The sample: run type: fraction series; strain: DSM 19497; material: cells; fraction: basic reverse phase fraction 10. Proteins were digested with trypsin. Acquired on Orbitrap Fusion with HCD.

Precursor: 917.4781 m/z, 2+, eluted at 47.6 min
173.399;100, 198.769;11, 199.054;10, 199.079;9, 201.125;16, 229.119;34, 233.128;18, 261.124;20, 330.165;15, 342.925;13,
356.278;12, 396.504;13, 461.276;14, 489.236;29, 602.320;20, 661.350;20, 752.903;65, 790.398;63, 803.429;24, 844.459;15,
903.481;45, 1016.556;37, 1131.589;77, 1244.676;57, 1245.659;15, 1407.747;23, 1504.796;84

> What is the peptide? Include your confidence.
DLTPYLDLIEAETNVK
Match confidence: high, 99%

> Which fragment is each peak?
{"a2": 201.13, "b2": 229.12, "int(PY-CO)": 233.13, "int(PY)": 261.12, "b3": 330.17, "y4": 461.28, "int(PYLD)": 489.24, "int(PYLDL)": 602.32, "y6": 661.35, "y13^2": 752.90, "y7": 790.40, "y14^2": 803.43, "y8": 903.48, "y9": 1016.56, "y10": 1131.59, "y11": 1244.68, "y12": 1407.75, "y13": 1504.80}

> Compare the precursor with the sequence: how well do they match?
Calc. m/z 917.4777, error +0.5 ppm.

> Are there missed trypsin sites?
Missed cleavages: none.